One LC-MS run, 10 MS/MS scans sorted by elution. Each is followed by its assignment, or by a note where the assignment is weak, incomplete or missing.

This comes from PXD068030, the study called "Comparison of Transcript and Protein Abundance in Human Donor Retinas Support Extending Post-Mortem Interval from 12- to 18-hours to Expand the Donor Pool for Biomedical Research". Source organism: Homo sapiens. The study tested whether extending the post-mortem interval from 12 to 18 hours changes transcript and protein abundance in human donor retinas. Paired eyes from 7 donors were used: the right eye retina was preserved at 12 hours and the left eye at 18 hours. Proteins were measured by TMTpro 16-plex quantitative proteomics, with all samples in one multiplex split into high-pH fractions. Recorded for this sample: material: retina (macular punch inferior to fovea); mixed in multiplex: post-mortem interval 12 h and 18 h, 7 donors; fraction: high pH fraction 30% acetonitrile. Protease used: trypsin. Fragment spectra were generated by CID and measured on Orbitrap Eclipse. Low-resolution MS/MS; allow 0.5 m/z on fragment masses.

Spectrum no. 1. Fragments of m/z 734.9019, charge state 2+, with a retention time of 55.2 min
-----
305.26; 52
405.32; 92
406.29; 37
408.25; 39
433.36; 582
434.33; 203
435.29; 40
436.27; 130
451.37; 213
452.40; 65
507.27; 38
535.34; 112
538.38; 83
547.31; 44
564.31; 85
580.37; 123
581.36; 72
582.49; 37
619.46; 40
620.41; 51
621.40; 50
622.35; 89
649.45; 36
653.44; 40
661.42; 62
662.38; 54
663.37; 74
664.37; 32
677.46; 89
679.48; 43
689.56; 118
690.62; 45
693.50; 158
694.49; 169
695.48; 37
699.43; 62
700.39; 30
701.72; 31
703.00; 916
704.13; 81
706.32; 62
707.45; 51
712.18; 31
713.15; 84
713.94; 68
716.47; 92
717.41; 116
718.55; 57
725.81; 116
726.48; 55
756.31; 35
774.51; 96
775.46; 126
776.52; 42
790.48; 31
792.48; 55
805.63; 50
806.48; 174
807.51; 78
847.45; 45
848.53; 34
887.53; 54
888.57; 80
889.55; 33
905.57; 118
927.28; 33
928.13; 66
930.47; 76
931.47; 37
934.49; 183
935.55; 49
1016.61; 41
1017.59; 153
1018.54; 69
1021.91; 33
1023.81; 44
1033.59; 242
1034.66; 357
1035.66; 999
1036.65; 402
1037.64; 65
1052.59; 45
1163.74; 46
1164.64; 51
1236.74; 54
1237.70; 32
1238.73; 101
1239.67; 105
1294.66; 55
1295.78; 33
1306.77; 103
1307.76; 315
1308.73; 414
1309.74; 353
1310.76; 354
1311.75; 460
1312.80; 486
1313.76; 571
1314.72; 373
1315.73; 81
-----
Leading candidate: (tmtpro)-MVSIAVGC(cam)ATR
How sure: leaning
Peak assignments:
a1 408.25
b1 436.27
y4 507.27
b2 535.34
y5-NH3 547.31
y5 564.31
b3 622.35
y6 663.37
y6 M+1 664.37
b4-H2O 717.41
b4-H2O M+1 718.55
precursor-H2O²⁺ 725.81
b5 806.48
b5 M+1 807.51
y8 847.45
b6-H2O 887.53
b6 905.57
y9 934.49
y9 M+1 935.55
y10-NH3 1016.61
y10 1033.59
b10 1294.66
b10 M+1 1295.78

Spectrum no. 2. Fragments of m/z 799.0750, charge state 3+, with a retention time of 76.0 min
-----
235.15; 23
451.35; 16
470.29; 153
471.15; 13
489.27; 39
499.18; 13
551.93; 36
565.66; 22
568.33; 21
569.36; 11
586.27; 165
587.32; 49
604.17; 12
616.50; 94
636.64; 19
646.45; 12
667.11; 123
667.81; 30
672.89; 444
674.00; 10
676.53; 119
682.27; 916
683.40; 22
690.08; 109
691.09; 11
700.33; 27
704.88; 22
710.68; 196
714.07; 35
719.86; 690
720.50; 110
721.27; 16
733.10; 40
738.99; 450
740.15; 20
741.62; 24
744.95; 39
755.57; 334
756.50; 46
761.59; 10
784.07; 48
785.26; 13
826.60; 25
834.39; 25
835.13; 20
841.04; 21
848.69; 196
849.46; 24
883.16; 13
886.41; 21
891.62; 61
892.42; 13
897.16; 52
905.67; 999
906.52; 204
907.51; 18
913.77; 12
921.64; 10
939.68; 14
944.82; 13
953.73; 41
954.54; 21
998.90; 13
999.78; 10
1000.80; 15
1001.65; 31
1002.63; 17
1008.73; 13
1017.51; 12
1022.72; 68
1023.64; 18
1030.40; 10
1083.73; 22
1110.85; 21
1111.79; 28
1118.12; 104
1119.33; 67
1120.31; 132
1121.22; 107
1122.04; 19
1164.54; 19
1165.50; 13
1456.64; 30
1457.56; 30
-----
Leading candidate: (tmtpro)-SK(tmtpro)DYEFMWNPHLGY
How sure: confident
Cleavage: one end was not made by the enzyme
Peak assignments:
b3²⁺ 470.29
y4 489.27
b4²⁺ 551.93
y5-H2O 568.33
y5 586.27
y5 M+1 587.32
b5²⁺ 616.50
b11³⁺ or y6-H2O 682.27
b6²⁺ 690.08
y6 700.33
b12³⁺ or y11-H2O²⁺ 719.86
b13³⁺ 738.99
b7²⁺ 755.57
b8²⁺ 848.69
y7 886.41
b9²⁺ 905.67
b11²⁺ 1022.72
y11 1456.64
y11 M+1 1457.56

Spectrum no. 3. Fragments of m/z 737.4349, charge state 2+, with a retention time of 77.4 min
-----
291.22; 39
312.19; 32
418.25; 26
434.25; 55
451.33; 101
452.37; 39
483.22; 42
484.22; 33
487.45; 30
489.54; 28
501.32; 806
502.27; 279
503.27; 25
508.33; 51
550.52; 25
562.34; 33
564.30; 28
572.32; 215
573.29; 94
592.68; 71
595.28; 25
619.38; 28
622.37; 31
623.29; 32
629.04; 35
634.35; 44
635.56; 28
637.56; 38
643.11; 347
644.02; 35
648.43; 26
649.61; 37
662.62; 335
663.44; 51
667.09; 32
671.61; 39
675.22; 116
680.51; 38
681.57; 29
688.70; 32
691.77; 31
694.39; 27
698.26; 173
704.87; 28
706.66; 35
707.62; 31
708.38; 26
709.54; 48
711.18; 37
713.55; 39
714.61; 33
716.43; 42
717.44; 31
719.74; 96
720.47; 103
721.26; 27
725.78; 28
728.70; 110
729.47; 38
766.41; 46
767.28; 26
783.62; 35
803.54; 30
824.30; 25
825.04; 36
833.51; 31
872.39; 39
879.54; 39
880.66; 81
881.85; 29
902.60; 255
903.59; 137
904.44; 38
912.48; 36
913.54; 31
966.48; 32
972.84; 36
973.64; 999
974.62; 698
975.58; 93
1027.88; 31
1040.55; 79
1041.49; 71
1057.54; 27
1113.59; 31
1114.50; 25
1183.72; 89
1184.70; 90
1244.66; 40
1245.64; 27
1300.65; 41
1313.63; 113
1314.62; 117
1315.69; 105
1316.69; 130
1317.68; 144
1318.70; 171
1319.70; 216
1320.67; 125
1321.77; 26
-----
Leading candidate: (tmtpro)-LALSNVAPLTGN
How sure: confident
Cleavage: one end was not made by the enzyme
Peak assignments:
y3 291.22
b1 418.25
y5 501.32
y5 M+1 502.27
y6 572.32
y6 M+1 573.29
precursor-H2O²⁺ 728.70
b5 803.54
y9 872.39
b6 902.60
b6 M+1 903.59
b7 973.64
b7 M+1 974.62
b9 1183.72

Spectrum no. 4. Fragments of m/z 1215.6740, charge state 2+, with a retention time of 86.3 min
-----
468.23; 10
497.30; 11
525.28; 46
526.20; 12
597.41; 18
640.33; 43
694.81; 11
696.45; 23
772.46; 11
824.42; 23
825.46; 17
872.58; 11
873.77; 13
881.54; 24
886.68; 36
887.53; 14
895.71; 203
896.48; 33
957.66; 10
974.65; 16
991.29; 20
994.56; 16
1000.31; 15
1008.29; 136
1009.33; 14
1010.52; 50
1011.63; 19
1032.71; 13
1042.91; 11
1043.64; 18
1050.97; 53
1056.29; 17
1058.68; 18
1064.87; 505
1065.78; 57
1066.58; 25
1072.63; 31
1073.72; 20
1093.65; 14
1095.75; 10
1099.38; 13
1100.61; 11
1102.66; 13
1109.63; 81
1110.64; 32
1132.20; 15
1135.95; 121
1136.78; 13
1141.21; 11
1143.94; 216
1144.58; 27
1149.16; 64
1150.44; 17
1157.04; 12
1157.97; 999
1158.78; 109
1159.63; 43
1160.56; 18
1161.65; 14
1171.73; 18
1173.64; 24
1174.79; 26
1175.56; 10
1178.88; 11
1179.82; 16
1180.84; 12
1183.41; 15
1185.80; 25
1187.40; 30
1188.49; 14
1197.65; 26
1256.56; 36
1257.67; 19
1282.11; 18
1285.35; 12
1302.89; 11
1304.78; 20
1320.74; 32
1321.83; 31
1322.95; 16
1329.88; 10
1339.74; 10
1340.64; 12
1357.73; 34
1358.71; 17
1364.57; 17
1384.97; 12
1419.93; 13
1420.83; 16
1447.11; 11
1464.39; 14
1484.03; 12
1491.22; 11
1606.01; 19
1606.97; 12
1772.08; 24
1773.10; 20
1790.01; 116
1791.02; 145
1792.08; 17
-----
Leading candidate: (tmtpro)-YEVQGEVFTK(tmtpro)PQLWP picked at isotope +1
How sure: confident
Peak assignments:
y4-H2O 525.28
y4-H2O M+1 526.20
y5 640.33
b3 696.45
b4 824.42
b5 881.54
b10²⁺ 895.71
b12²⁺ 1008.29
b6 1010.52
b6 M+1 1011.63
b13²⁺ 1064.87
y6 1072.63
y6 M+1 1073.72
b7 1109.63
b7 M+1 1110.64
b14²⁺ 1157.97
y7 1173.64
b8 1256.56
b8 M+1 1257.67
y8 1320.74
y8 M+1 1321.83
b9 1357.73
b9 M+1 1358.71
b10-H2O 1772.08
b10-H2O M+1 1773.10
b10 1790.01
b10 M+1 1791.02

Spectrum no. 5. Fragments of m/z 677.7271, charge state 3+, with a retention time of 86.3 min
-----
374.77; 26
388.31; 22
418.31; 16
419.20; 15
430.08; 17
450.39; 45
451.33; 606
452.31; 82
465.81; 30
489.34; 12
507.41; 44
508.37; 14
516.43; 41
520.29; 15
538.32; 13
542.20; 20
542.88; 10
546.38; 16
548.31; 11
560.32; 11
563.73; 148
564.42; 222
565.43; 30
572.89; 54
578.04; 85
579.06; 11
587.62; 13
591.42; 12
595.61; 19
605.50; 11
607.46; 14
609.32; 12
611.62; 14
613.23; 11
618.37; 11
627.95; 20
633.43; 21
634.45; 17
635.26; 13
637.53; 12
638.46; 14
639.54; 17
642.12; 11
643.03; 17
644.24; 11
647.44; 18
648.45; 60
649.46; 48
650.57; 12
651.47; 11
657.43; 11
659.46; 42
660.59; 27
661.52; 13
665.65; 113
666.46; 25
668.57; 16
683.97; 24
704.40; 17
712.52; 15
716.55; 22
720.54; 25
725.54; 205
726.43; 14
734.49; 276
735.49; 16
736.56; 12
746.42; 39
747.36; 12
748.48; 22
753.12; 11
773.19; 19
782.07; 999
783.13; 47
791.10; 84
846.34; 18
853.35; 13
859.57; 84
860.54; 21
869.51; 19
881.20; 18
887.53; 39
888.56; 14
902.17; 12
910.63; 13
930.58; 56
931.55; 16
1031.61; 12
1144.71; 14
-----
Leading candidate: (tmtpro)-LAEQIATLC(triox)ATLK(tmtpro)
How sure: fairly confident
Peak assignments:
y1 451.33
y1 M+1 452.31
b6²⁺ 465.81
b7-H2O²⁺ 507.41
b7²⁺ 516.43
b8-H2O²⁺ 563.73
y2 564.42
y2 M+1 565.43
b8²⁺ 572.89
y8-H2O²⁺ 578.04
y3 665.65
y3 M+1 666.46
b10²⁺ 683.97
b11-H2O²⁺ 725.54
b11²⁺ 734.49
b4 746.42
b4 M+1 747.36
b12-H2O²⁺ 782.07
b12²⁺ 791.10
b5 859.57
b5 M+1 860.54
y5 887.53
y5 M+1 888.56
b6 930.58
b6 M+1 931.55

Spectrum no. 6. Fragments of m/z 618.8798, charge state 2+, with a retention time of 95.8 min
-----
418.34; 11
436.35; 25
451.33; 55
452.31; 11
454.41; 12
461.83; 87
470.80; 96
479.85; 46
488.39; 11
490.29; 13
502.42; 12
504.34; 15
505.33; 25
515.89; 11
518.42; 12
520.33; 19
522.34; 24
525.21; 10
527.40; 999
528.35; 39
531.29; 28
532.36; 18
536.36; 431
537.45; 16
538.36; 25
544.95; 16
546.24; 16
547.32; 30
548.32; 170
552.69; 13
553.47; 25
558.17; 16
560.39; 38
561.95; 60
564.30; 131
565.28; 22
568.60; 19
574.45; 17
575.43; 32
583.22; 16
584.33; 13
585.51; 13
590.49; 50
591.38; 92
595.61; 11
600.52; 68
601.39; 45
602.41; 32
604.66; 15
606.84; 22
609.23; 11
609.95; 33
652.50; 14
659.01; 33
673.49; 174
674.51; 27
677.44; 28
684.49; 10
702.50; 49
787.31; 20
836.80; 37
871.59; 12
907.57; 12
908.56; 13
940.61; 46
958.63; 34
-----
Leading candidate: (tmtpro)-AAILPTSIF
How sure: leaning
Peak assignments:
b3 560.39
y5 564.30
y5 M+1 565.28
b4 673.49
b4 M+1 674.51
y6 677.44
b7-H2O 940.61
b7 958.63

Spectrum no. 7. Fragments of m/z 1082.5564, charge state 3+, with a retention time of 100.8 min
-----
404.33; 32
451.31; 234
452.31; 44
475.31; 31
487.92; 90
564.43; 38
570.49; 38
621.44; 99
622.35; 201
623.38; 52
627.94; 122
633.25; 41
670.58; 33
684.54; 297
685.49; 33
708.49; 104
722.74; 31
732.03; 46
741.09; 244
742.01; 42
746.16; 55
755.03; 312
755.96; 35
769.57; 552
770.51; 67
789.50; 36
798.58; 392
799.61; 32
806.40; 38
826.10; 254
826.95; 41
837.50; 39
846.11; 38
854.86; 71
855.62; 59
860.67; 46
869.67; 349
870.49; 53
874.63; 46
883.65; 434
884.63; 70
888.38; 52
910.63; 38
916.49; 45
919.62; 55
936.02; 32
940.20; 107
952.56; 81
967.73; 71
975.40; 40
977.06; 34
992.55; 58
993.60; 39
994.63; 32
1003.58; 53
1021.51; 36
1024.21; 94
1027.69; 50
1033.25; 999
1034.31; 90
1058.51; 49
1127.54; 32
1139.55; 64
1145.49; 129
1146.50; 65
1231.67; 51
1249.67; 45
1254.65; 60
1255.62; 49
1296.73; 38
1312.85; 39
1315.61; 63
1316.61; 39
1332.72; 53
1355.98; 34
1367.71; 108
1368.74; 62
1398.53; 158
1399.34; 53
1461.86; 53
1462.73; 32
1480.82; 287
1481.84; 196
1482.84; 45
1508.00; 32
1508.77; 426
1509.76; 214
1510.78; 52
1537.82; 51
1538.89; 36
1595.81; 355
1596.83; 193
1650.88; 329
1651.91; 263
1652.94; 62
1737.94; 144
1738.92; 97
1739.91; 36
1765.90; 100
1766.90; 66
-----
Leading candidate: (tmtpro)-VAM(ox)PSWFDIIGLSPDSQEDESGIK(tmtpro)
How sure: confident
Cleavage: one end was not made by the enzyme
Peak assignments:
b1 404.33
y1 451.31
y1 M+1 452.31
b2 475.31
y2 564.43
y3 621.44
b3 622.35
b3 M+1 623.38
b8²⁺ 627.94
b9²⁺ 684.54
y4 708.49
b10²⁺ 741.09
y11²⁺ 755.03
b11²⁺ 769.57
y12²⁺ 798.58
b5 806.40
b12²⁺ 826.10
y5 837.50
y13²⁺ 854.86
b13²⁺ 869.67
y14²⁺ 883.65
y15²⁺ 940.20
y6 952.56
b6 992.55
b6 M+1 993.60
y18²⁺ 1127.54
b7 1139.55
b8 1254.65
b8 M+1 1255.62
y9 1296.73
y21²⁺ 1312.85
b9 1367.71
b9 M+1 1368.74
b23²⁺ 1398.53
b10 1480.82
b10 M+1 1481.84
y11 1508.77
y11 M+1 1509.76
b11 1537.82
b11 M+1 1538.89
y12 1595.81
y12 M+1 1596.83
b12 1650.88
b12 M+1 1651.91
b13 1737.94
b13 M+1 1738.92
y14 1765.90
y14 M+1 1766.90

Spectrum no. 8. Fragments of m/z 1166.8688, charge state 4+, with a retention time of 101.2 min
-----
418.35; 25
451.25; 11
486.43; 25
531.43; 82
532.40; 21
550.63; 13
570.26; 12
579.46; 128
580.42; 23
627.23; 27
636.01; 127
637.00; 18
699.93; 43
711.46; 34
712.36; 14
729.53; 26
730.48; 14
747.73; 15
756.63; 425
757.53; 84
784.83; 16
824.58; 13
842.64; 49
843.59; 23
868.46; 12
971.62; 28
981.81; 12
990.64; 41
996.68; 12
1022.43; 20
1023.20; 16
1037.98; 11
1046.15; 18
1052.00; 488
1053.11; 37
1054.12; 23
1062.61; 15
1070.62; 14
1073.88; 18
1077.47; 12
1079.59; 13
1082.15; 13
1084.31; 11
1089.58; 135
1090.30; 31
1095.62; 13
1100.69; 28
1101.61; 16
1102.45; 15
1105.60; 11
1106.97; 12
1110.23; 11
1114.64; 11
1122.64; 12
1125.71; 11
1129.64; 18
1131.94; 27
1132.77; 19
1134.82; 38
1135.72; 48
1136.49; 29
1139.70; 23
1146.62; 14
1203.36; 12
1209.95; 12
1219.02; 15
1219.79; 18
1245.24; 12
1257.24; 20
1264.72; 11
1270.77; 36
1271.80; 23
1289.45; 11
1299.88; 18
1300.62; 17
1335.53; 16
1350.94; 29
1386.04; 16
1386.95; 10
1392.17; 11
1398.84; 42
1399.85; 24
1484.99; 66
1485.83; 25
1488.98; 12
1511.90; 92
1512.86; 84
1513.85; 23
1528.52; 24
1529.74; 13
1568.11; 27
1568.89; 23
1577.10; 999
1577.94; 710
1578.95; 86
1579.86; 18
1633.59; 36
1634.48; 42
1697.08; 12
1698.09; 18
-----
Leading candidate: (tmtpro)-IIPTLEEGLQLPSPTATSQLPLESDAVEC(cam)LNYQHYK(tmtpro) picked at isotope +1
How sure: fairly confident
Peak assignments:
b1 418.35
b2 531.43
b2 M+1 532.40
b4-H2O 711.46
b4-H2O M+1 712.36
b4 729.53
b4 M+1 730.48
b11²⁺ 756.63
b5 842.64
b5 M+1 843.59
b6 971.62
y25³⁺ 1052.00
y26³⁺ 1089.58
b7 1100.69
b7 M+1 1101.61
y16²⁺ 1135.72
b9 1270.77
b9 M+1 1271.80
b10 1398.84
b10 M+1 1399.85
y23²⁺ 1484.99
b11 1511.90
b11 M+1 1512.86
y24²⁺ 1528.52
y25²⁺ 1577.10
y26²⁺ 1633.59

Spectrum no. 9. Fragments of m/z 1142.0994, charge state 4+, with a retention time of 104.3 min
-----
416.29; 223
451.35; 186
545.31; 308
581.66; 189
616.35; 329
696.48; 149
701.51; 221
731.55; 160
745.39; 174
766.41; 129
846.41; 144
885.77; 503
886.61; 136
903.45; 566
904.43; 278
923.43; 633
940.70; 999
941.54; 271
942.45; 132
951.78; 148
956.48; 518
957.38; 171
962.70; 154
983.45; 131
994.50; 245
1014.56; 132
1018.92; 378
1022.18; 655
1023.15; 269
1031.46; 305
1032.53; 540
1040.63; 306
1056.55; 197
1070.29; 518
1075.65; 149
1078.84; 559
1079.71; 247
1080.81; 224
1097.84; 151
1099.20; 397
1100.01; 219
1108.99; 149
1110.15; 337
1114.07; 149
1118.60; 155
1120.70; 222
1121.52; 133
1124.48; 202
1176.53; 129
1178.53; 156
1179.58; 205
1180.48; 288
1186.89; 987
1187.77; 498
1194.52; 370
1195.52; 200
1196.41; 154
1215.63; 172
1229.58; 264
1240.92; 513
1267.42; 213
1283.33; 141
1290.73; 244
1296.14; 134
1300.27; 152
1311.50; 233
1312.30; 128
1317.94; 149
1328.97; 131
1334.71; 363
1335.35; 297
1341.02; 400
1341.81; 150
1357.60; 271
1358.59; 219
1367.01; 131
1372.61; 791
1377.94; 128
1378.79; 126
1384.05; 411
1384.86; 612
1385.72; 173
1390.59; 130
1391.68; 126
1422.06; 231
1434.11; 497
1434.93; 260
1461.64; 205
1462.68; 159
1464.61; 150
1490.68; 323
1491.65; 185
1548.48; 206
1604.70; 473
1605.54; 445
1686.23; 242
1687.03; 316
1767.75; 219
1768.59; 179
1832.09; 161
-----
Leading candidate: (tmtpro)-VIALPGSPAYAQNHGVYLTDPQGLVLDIYYQGTEAEIQR picked at isotope +1
How sure: leaning
Lower-ranked matches: (tmtpro)-VIALPGSPAYAQN(deam)HGVYLTDPQGLVLDIYYQGTEAEIQR, doubtful
Peak assignments under the best match:
y3 416.29
y4 545.31
y5 616.35
b4 701.51
y6 745.39
y7 846.41
y8 903.45
y8 M+1 904.43
b16²⁺ 940.70
y9-NH3 1014.56
b17²⁺ 1022.18
y9 1031.46
b18²⁺ 1078.84
y10-H2O 1176.53
b20²⁺ 1186.89
y10 1194.52
y10 M+1 1195.52
y11 1357.60
y11 M+1 1358.59
b25²⁺ 1434.11
b26²⁺ 1490.68
b28²⁺ 1604.70
b29²⁺ 1686.23
b30²⁺ 1767.75

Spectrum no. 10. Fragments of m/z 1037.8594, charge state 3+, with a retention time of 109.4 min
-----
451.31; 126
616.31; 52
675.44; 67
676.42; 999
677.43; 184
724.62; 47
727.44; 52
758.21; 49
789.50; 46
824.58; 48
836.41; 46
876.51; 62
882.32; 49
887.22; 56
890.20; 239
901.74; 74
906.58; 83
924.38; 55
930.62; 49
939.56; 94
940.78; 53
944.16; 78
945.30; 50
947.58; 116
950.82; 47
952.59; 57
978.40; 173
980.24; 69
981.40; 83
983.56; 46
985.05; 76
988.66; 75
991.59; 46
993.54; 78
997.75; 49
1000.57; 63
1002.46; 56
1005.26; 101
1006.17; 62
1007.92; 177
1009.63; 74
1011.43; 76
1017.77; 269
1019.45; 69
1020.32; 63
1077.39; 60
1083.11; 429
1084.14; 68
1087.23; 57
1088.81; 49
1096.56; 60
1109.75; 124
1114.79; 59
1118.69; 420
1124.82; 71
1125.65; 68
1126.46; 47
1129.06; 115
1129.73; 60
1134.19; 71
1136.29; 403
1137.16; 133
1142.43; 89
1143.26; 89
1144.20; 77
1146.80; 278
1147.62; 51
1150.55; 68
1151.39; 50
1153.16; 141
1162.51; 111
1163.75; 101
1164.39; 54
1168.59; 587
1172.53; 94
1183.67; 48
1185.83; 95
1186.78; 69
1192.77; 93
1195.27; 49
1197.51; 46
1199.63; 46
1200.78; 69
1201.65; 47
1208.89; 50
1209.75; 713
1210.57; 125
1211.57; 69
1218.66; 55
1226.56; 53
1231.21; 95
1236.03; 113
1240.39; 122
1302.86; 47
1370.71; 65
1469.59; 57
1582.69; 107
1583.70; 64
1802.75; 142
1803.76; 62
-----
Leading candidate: (tmtpro)-GC(cam)DNN(deam)FIEDVLGYTNFASIPQK(tmtpro)
How sure: tentative
Lower-ranked matches: (tmtpro)-GC(cam)DN(deam)NFIEDVLGYTNFASIPQK(tmtpro), tentative
Same sequence; the site is what is uncertain.
Peak assignments under the best match:
y1 451.31
y3 676.42
y3 M+1 677.43
y4 789.50
y5 876.51
y6 947.58
b14²⁺ 952.59
y15²⁺ 993.54
b15²⁺ 1009.63
b16²⁺ 1083.11
b17-H2O²⁺ 1109.75
b17²⁺ 1118.69
b18-H2O²⁺ 1153.16
b18²⁺ 1162.51
b19-H2O²⁺ 1209.75
b19²⁺ 1218.66
b9 1370.71
b10 1469.59
b11 1582.69
b11 M+1 1583.70
b13 1802.75
b13 M+1 1803.76